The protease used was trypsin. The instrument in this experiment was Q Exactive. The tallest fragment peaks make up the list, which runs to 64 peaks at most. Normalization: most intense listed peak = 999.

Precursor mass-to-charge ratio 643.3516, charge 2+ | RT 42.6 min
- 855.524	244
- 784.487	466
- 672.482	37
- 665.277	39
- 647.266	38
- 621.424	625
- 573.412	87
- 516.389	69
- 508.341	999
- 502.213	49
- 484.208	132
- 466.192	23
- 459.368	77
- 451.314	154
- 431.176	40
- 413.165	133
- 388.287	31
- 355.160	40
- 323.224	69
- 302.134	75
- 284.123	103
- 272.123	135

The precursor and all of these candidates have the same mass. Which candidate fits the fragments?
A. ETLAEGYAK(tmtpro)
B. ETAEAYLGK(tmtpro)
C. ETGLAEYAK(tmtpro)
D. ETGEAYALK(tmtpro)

Option B, ETAEAYLGK(tmtpro). Count the b and y ions that match: 1 for A, 9 for B, 1 for C and 1 for D.

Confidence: firm, 99%
Ions assigned:
508.341 → y2
621.424 → y3
784.487 → y4
855.524 → y5
451.314 → y1
272.123 → int(AEA)
413.165 → b4-18
284.123 → b3-18
302.134 → b3
502.213 → b5
431.176 → b4
665.277 → b6
647.266 → b6-18